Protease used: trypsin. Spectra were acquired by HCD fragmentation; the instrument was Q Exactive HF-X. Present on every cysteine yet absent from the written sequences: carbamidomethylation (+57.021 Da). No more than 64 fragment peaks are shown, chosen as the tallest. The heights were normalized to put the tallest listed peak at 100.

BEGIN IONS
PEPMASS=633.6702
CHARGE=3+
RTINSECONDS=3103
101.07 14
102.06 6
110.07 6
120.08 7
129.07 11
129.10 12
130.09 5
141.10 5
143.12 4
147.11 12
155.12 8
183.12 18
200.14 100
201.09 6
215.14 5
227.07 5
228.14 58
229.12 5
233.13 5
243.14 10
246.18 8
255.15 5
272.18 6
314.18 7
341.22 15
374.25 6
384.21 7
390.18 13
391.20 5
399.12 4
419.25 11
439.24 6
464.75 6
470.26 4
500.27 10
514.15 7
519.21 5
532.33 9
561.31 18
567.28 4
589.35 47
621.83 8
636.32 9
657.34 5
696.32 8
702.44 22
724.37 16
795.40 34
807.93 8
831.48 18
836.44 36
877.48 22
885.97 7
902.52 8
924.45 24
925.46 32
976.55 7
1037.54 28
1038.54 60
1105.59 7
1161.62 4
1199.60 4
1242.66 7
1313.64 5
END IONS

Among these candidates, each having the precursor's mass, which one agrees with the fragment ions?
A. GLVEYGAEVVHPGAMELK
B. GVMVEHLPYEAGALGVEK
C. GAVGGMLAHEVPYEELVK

The answer is C. Tally of matched b and y ions: 1 for A, 2 for B and 13 for C.

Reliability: 99%
Fragment assignments: y1 = 147.11; y2 = 246.18; y7 = 877.48; y7^2 = 439.24; y8 = 976.55; y9 = 1105.59; y10 = 1242.66; y10^2 = 621.83; y14^2 = 807.93; y15^2 = 836.44; y16^2 = 885.97; b2 = 129.07; b3 = 228.14; y1-H2O = 129.10; y1-NH3 = 130.09; a2 = 101.07; a3 = 200.14; PYEE internal = 519.21; imm E = 102.06; imm H = 110.07
Likely interfering peptide: NILEAYGLTRD/2 at m/z 632.84, with b3 = 341.22; y3 = 391.20; b4 = 470.26; y5 = 561.31; y6 = 724.37; y8 = 924.45; y9 = 1037.54